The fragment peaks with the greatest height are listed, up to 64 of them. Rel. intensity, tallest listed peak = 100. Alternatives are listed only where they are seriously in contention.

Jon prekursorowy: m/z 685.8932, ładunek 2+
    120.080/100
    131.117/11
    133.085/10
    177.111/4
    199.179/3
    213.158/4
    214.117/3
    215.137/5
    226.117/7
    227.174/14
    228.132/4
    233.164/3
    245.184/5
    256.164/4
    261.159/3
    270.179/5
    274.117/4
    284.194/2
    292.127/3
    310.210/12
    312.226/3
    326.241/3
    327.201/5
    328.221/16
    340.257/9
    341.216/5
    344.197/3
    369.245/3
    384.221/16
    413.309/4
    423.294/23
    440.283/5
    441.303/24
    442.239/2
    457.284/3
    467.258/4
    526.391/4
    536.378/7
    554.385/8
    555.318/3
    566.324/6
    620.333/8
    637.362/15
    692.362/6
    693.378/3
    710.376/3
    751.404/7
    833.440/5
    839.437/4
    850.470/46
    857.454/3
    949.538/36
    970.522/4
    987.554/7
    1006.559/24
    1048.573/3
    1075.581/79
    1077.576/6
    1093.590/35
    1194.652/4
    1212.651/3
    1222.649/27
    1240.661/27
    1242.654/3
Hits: {"LGVNPGVGGVVGSFL-(amid)": "99%"}
Mods: amidation on the C-terminus
Molecular formula: C63H103N17O17
Monoisotopic mass: 1369.7718 Da
Error: +0.0 ppm
Intensity explained: 65%
Cleavages seen: 9 of 14
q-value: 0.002
Protein: Glycine-rich cell wall structural protein (CELE_F15E6.3, G5ECT2)
Protein positions: 103-117
Order not shown by the fragments: L1-V3, P5-V7
Fragment annotation: 120.080 [F immonium], 131.117 [y1], 214.117 [internal VN], 256.164 [internal GVV], 270.179 [b3], 274.117 [internal GSF-H2O], 292.127 [internal GSF], 384.221 [b4], 467.258 [internal PGVGGV], 620.333 [b7-NH3], 637.362 [b7], 751.404 [b9], 833.440 [b10-NH3], 850.470 [b10], 949.538 [b11], 987.554 [y11], 1006.559 [b12], 1075.581 [b13-H2O], 1093.590 [b13], 1222.649 [b14-H2O], 1240.661 [b14]

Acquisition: Source organism: Caenorhabditis elegans. The study asks how activating the endoplasmic reticulum unfolded protein response in glia signals to peripheral tissues in C. elegans, and which neuropeptides are involved. Endogenous neuropeptides were profiled in day 2 adult worms from different strains, with ten replicates per strain, alongside genetic screens that pointed to FLP-17. Experimental condition: material: whole worms (adult hermaphrodites); time: day 2 of adulthood; medium: liquid culture with E. coli OP50; extract: methanol/water/acetic acid peptide extract, delipidated, size-excluded, C18 desalted. Digestion protocol: none (no protease). For these measurements the instrument was Q Exactive.